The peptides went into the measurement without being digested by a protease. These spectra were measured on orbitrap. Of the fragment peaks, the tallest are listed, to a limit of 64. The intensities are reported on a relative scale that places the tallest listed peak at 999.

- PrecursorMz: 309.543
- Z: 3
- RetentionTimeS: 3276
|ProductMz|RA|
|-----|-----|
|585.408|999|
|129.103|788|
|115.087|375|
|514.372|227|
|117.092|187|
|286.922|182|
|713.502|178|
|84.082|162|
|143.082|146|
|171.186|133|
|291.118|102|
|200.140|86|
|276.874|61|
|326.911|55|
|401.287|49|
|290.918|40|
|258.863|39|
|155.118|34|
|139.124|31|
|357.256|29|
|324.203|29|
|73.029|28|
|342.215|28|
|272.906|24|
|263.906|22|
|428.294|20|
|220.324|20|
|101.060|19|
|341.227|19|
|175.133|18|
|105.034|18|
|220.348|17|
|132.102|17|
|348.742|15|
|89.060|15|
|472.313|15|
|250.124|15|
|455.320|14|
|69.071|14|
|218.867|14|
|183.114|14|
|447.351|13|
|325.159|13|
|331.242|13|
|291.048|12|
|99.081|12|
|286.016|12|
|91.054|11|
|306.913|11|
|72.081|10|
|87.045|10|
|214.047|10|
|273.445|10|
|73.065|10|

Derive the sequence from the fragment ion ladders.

Since the precursor at m/z 309.543 has charge 3+, its neutral mass is 925.607 Da.

The y series is read from the C-terminus and starts from water plus a proton (19.018):
y1 132.102: +113.084 = L/I
y3 401.287: +269.185 = a gap that fits L/I + R (order open)
y4 514.372: +113.085 = L/I
y5 585.408: +71.036 = A
y6 713.502: +128.094 = K
Taking the last y ion from MH+ leaves 213.11 = a gap that fits G + R, or N + V (order open)

With a proton (1.007) as the starting point, the b ladder from the N-terminus reads:
b2 143.082: +142.075 = a mass that would fit A + A
b4 342.215: +199.133 = a gap that fits A + K (order open)

From b 143.082, y 713.502 and the neutral mass: 71.04 = A

So far the sequence reads [gap 142.075]AKAL[gap 269.185]L, with masses in place of the unread parts. Leu and Ile weigh the same, so both are written L.

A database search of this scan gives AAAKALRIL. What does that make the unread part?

The gap of 142.075 is AA, calculated 142.074.
The gap of 269.185 is RI, calculated 269.185.
Peptide mass: 925.607 Da (calculated).

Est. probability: 99%
Assignments: imm(K-NH3) at 84.082, a2 at 115.087, y1 at 132.102, b2 at 143.082, AK internal at 200.140, b4-H2O at 324.203, b4 at 342.215, y6-NH3^2 at 348.742, y6^2 at 357.256, y3 at 401.287, y8^2 at 428.294, y4 at 514.372, y5 at 585.408, y6 at 713.502